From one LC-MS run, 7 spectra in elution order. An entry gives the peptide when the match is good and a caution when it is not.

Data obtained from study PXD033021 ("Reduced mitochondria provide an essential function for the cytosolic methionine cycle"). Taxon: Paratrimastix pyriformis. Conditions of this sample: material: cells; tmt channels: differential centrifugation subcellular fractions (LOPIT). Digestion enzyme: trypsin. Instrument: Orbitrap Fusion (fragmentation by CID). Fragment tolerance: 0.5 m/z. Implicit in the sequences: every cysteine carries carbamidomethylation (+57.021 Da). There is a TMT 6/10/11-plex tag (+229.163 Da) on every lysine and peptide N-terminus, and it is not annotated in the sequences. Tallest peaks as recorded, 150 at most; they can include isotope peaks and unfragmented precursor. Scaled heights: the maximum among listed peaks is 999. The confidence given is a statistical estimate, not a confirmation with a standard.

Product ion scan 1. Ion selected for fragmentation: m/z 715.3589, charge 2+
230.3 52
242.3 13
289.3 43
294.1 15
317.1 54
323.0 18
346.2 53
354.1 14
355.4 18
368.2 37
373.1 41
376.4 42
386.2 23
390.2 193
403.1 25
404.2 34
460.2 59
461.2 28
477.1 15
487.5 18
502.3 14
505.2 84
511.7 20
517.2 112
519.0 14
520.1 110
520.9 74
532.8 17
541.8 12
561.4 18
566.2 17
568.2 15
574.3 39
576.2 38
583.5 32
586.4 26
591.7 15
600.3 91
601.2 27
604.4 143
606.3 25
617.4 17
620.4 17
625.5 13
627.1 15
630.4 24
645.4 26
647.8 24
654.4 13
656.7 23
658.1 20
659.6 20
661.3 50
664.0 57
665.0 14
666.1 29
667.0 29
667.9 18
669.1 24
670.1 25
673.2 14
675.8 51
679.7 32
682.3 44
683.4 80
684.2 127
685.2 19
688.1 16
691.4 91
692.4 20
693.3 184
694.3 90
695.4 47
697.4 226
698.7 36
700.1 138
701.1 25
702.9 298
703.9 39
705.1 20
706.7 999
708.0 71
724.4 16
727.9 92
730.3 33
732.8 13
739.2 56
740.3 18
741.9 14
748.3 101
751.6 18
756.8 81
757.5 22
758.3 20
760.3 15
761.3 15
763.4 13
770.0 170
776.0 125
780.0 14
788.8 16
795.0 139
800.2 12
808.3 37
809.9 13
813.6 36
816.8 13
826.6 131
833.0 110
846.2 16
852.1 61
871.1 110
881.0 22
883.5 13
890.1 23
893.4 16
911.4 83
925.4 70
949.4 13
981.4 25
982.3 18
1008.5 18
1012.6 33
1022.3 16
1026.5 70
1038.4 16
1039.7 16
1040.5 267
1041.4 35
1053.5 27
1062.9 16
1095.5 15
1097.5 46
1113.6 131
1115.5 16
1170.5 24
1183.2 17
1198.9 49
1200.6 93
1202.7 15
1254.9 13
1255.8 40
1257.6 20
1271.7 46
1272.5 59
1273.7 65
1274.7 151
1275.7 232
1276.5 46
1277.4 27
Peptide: SSTVSGYEGTGR, 0.99
Mods: only the fixed ones
Error: -1.1 ppm
Protein match: RNA cytidine acetyltransferase (PAPYR_794, A0ABQ8UW18)
Species: Paratrimastix pyriformis
Observed mass: 1428.703 Da
What each peak is: [(289.3, "a1"), (317.1, "b1"), (373.1, "y4-NH3"), (376.4, "a2"), (386.2, "b2-H2O"), (390.2, "y4"), (404.2, "b2"), (505.2, "b3"), (586.4, "b4-H2O"), (604.4, "b4"), (682.3, "y6"), (691.4, "b5"), (692.4, "b5 iso1"), (706.7, "precursor-H2O++"), (730.3, "b6-H2O"), (748.3, "b6"), (808.3, "y8-H2O"), (826.6, "y8"), (911.4, "b7"), (925.4, "y9"), (1026.5, "y10"), (1040.5, "b8"), (1041.4, "b8 iso1"), (1097.5, "b9"), (1113.6, "y11")]

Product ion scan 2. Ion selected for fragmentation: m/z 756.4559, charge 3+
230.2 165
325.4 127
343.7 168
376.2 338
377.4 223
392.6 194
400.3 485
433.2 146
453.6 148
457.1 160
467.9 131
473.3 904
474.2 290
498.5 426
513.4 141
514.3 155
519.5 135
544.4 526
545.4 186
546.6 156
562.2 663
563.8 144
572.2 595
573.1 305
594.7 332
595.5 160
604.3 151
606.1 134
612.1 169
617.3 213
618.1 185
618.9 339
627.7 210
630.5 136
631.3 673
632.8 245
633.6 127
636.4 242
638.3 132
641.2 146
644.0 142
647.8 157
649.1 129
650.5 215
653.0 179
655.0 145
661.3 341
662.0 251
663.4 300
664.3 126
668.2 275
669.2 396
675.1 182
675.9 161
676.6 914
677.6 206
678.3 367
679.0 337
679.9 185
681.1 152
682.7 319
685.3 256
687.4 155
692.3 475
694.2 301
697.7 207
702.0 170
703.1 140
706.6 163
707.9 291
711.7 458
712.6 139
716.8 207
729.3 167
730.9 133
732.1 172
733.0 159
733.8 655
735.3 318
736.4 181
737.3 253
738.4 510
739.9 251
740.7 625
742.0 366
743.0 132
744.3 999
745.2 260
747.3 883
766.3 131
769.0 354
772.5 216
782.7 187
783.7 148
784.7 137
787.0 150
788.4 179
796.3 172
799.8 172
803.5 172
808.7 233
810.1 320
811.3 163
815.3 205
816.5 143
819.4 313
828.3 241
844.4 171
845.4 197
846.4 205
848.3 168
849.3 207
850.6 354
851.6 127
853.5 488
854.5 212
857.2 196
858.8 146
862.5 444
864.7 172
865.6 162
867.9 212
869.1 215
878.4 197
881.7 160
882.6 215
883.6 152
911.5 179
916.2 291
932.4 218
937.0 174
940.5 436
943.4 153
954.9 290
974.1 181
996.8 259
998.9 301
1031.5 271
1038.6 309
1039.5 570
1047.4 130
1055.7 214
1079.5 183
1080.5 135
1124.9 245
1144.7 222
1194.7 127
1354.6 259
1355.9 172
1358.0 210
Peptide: KVLPVQIDAGTN[Deamidated]NVALR, 0.85; KVLPVQIDAGTNN[Deamidated]VALR, 0.10
Too few site-determining ions to place the modification firmly.
Mods: deamidation on N12
Error: +1.9 ppm
Protein match: Malic enzyme (PAPYR_8487, A0ABQ8UD51)
Species: Paratrimastix pyriformis
Observed mass: 2266.346 Da
What each peak is, assuming the first: [(400.3, "b3++"), (498.5, "b5++"), (572.2, "y5"), (618.9, "b7++"), (676.6, "b8++"), (687.4, "y6"), (735.3, "y14++"), (740.7, "b10++"), (788.4, "y7"), (845.4, "y8"), (1031.5, "y10"), (1047.4, "b16++"), (1144.7, "y11")]

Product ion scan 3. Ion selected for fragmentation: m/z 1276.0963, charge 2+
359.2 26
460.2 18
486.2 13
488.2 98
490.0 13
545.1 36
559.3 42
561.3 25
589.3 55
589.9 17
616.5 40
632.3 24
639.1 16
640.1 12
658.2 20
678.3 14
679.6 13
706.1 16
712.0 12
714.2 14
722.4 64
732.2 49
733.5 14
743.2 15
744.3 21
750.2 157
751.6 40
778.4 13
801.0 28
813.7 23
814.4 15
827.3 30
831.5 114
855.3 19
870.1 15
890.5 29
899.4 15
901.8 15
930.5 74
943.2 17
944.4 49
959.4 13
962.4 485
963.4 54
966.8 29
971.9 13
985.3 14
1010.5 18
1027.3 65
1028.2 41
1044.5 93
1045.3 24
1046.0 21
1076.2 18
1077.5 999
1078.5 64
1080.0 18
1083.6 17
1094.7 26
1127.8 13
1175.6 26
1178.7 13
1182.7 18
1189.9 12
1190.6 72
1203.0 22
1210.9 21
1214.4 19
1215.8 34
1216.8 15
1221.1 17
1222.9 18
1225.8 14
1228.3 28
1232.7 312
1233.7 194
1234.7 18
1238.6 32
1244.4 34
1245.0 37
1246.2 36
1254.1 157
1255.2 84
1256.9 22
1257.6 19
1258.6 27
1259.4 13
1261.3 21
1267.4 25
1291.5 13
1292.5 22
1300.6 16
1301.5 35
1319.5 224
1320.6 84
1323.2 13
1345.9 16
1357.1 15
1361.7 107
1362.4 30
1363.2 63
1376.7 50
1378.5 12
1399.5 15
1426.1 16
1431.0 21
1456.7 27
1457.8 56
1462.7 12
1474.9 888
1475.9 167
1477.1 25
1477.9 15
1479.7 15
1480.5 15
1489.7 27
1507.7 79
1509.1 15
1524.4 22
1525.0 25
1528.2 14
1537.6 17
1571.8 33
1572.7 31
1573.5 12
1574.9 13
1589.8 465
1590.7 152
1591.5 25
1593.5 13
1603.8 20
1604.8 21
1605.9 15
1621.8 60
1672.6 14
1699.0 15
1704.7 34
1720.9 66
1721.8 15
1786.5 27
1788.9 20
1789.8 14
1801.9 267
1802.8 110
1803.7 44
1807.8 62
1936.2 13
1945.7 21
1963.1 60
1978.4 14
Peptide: unidentified
Observed mass: 2550.178 Da

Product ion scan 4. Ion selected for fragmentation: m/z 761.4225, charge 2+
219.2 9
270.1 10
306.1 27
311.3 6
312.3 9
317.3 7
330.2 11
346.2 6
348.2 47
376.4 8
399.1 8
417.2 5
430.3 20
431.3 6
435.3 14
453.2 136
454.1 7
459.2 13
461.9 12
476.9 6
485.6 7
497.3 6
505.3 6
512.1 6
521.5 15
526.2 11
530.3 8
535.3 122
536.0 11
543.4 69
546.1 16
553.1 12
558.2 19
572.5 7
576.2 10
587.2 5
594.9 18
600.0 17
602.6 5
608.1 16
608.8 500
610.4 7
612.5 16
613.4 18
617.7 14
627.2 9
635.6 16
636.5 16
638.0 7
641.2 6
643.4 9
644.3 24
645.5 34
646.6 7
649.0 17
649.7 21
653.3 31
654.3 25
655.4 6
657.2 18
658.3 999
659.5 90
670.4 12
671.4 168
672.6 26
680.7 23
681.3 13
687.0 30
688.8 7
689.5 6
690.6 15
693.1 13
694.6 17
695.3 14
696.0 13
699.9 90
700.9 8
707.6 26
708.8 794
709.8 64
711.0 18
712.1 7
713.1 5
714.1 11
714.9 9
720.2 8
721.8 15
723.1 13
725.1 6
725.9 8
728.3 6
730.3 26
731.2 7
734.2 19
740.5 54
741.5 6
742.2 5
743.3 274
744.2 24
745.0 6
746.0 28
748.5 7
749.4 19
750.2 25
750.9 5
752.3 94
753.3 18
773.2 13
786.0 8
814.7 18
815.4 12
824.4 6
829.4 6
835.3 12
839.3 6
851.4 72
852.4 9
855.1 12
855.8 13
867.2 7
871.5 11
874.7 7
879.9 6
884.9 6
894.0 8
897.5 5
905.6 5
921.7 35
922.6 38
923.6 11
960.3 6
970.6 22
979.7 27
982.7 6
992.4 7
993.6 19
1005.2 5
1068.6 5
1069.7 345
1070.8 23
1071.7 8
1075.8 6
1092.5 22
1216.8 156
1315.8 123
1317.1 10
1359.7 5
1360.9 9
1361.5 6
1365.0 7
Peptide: SLLQSPDVFVTS, 0.99
Mods: only the fixed ones
Error: +1.0 ppm
Protein match: ceramide glucosyltransferase (PAPYR_7177, A0ABQ8UHK1)
Species: Paratrimastix pyriformis
Observed mass: 1520.830 Da
What each peak is: [(306.1, "y3"), (430.3, "b2"), (431.3, "b2 iso1"), (453.2, "y4"), (454.1, "y4 iso1"), (535.3, "y5-NH3"), (543.4, "b3"), (653.3, "b4-H2O"), (671.4, "b4"), (740.5, "b5-H2O"), (752.3, "precursor-H2O++"), (851.4, "y8"), (852.4, "y8 iso1"), (970.6, "b7"), (979.7, "y9"), (1069.7, "b8"), (1070.8, "b8 iso1"), (1092.5, "y10"), (1216.8, "b9"), (1315.8, "b10")]

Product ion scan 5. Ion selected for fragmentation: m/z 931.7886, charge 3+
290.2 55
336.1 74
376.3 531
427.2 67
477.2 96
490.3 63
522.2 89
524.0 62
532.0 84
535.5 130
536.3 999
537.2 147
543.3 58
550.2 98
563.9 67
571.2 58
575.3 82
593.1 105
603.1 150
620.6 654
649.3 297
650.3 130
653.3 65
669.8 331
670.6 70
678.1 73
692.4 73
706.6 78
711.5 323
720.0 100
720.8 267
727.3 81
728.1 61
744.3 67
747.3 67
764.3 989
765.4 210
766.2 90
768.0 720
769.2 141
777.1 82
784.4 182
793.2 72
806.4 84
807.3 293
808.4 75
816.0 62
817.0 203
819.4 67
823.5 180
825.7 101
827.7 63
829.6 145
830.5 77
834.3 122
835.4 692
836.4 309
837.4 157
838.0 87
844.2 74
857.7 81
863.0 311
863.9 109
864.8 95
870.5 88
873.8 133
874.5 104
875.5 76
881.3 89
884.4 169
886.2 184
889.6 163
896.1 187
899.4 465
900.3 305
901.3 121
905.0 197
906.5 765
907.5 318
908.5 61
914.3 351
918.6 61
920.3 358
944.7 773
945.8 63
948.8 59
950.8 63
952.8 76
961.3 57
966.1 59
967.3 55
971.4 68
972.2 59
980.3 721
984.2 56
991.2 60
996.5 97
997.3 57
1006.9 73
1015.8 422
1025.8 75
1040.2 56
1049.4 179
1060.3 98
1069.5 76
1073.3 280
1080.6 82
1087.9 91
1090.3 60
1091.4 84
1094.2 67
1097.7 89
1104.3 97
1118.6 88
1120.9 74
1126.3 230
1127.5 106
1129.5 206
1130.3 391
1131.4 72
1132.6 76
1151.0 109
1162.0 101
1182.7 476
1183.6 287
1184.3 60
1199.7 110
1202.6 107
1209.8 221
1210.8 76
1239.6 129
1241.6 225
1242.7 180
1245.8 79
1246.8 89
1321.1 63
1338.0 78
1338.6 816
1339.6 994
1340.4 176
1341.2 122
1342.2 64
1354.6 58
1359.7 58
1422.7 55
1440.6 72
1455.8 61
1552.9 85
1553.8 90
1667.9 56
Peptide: EFDYDPWGVTLN[Deamidated]GYAADLCK, 0.95
Mods: deamidation on N12
Error: +1.1 ppm
Protein match: CBL-interacting protein kinase 23 (PAPYR_619, A0ABQ8UU28)
Species: Paratrimastix pyriformis
Observed mass: 2792.344 Da
What each peak is: [(376.3, "y1"), (536.3, "y2"), (537.2, "y2 iso1"), (563.9, "y8++"), (649.3, "y3"), (650.3, "y3 iso1"), (711.5, "b10-H2O++"), (720.8, "b10++"), (764.3, "y4"), (765.4, "y4 iso1"), (768.0, "b11-H2O++"), (777.1, "b11++"), (784.4, "b4"), (806.4, "y13++"), (834.3, "b12++"), (835.4, "y5"), (836.4, "y5 iso1"), (863.0, "b13++"), (881.3, "b5-H2O"), (899.4, "y14++ or b5"), (906.5, "y6"), (907.5, "y6 iso1"), (944.7, "b14++"), (980.3, "b15++"), (996.5, "b6 or y16-H2O++"), (1015.8, "b16++"), (1069.5, "y7"), (1073.3, "b17++"), (1129.5, "b18++"), (1239.6, "b8"), (1241.6, "y9"), (1242.7, "y9 iso1"), (1338.6, "b9"), (1354.6, "y10"), (1455.8, "y11")]

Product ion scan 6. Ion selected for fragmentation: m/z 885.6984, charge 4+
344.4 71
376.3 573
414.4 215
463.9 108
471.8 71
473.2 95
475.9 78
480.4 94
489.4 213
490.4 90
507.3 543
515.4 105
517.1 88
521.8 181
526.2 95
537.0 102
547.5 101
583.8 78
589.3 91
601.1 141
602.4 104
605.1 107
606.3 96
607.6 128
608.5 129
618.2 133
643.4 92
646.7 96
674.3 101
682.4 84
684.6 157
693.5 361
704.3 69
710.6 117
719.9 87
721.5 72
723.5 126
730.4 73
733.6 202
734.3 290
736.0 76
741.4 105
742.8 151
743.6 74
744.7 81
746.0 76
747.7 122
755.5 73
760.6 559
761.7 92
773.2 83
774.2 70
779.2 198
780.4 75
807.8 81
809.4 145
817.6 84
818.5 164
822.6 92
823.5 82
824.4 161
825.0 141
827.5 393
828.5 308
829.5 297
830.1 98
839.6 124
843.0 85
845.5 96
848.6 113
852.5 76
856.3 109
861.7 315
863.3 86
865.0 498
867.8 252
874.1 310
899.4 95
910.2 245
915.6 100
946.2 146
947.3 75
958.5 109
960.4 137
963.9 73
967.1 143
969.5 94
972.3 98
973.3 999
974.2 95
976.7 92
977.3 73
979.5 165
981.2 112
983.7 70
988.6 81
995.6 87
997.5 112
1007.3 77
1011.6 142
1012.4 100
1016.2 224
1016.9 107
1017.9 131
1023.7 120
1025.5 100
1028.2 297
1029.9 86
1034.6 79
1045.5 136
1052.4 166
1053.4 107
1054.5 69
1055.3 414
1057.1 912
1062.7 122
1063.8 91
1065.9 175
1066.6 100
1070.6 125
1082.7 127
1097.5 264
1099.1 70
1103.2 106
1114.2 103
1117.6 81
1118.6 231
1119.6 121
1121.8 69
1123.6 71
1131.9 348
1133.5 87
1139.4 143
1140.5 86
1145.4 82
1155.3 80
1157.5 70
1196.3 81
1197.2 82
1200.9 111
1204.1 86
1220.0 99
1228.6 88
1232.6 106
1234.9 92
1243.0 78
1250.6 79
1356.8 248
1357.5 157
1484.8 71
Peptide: DLGMYAM[Oxidation]SLGTVYVASCCLGANMPQLLK with an M+2 precursor, 0.55; DLGM[Oxidation]YAMSLGTVYVASCCLGANMPQLLK with an M+2 precursor, 0.25; DLGMYAM[Oxidation]SLGTVYVASCCLGAN[Deamidated]MPQLLK with an M+1 precursor, 0.10
Protein match: Pyruvate:ferredoxin oxidoreductase (PAPYR_12211, A0ABQ8U3W5)
Species: Paratrimastix pyriformis
Observed mass: 3538.764 Da (M+2 peak)
What each peak is, assuming the first: [(376.3, "y1"), (489.4, "y2"), (490.4, "y2 iso1"), (515.4, "b3"), (602.4, "y3"), (693.5, "b11++"), (730.4, "y4"), (809.4, "b5"), (827.5, "y5"), (865.0, "b14-H2O++"), (874.1, "b14++"), (946.2, "y15++"), (958.5, "y6"), (1200.9, "y9"), (1484.8, "b12")]

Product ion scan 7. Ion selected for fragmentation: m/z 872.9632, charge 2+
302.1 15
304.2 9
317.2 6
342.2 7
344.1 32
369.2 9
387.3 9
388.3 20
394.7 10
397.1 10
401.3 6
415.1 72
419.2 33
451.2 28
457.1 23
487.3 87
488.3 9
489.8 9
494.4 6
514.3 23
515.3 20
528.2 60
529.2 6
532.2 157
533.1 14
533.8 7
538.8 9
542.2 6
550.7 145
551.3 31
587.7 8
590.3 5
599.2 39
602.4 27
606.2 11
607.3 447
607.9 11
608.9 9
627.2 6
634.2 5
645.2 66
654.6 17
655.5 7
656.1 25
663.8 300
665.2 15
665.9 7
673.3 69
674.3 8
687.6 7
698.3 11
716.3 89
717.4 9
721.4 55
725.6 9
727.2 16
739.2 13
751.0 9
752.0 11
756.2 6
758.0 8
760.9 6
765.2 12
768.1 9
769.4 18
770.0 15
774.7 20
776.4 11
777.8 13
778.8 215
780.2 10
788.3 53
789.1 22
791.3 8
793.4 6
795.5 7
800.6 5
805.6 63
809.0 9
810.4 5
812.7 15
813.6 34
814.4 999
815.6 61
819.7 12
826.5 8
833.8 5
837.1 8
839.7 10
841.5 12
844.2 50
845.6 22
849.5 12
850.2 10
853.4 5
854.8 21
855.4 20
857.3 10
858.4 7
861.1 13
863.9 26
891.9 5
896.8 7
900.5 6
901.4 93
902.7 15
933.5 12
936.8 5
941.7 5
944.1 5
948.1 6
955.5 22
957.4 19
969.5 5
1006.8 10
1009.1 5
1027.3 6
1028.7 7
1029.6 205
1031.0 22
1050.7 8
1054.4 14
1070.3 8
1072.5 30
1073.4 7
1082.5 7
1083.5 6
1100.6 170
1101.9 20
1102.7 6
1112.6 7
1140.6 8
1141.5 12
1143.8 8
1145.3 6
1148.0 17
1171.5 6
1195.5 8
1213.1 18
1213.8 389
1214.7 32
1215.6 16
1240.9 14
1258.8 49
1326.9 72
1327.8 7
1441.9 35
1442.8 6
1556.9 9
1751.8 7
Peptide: SAVDADLQAILDDAV, 0.99
Mods: only the fixed ones
Error: +1.4 ppm
Protein match: DUF302 domain-containing protein (PAPYR_2858, A0ABQ8UTE0)
Species: Paratrimastix pyriformis
Observed mass: 1743.912 Da
What each peak is: [(419.2, "y4"), (487.3, "b3"), (488.3, "b3 iso1"), (514.3, "y5-H2O"), (532.2, "y5"), (533.1, "y5 iso1"), (602.4, "b4"), (673.3, "b5"), (674.3, "b5 iso1"), (716.3, "y7"), (717.4, "y7 iso1"), (788.3, "b6"), (789.1, "b6 iso1"), (863.9, "precursor-H2O++"), (901.4, "b7"), (1029.6, "b8"), (1072.5, "y10"), (1073.4, "y10 iso1"), (1100.6, "b9"), (1213.8, "b10"), (1214.7, "b10 iso1"), (1326.9, "b11"), (1327.8, "b11 iso1"), (1441.9, "b12"), (1442.8, "b12 iso1")]